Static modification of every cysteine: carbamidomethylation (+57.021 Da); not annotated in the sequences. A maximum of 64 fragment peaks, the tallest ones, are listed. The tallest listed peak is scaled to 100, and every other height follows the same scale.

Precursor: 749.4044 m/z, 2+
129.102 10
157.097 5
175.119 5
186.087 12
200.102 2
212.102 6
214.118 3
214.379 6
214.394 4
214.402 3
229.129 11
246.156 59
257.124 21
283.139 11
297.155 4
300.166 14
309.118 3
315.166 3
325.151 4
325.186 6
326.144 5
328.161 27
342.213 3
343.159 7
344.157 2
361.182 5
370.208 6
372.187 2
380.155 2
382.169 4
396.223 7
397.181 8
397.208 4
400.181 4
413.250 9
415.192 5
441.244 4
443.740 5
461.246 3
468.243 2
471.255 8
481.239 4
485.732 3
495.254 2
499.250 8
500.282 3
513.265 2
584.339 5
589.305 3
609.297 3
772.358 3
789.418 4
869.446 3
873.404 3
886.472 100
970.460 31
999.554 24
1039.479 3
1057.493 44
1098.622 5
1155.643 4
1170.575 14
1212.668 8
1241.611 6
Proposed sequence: GVEGGVIPSLQQSGR(+14.02) (weak, 60%); or something else (weak, 40%)
Ions assigned: 246.16 -> y2, 461.25 -> y4, 589.31 -> y5, 789.42 -> y7, 886.47 -> y8, 443.74 -> y8++, 999.55 -> y9, 500.28 -> y9++, 1098.62 -> y10, 1155.64 -> y11, 1212.67 -> y12, 157.10 -> b2, 343.16 -> b4, 400.18 -> b5, 499.25 -> b6, 229.13 -> y2-NH3, 869.45 -> y8-NH3, 325.15 -> b4-H2O, 382.17 -> b5-H2O, 481.24 -> b6-H2O, 129.10 -> a2, 315.17 -> a4, 372.19 -> a5, 471.26 -> a6, 214.12 -> int(GGV), 257.12 -> int(QQ), 326.14 -> int(QQS-H2O), 344.16 -> int(QQS), 370.21 -> int(LQQ)

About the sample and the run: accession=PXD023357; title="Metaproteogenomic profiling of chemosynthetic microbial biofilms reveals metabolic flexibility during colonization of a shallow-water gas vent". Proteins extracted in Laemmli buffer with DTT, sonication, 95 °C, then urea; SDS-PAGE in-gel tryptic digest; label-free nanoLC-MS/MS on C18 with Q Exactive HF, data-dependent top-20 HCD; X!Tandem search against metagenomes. Conditions of this sample: organism: microbial mat metagenome (Epsilon- and Gammaproteobacteria); material: filamentous microbial biofilm; setting: shallow-water marine gas vent, about 3 m depth; extract: total protein, Laemmli buffer and urea, in-gel trypsin digest; method: label-free nanoLC-MS/MS, C18, Q Exactive HF, data-dependent acquisition. Cleaved with trypsin.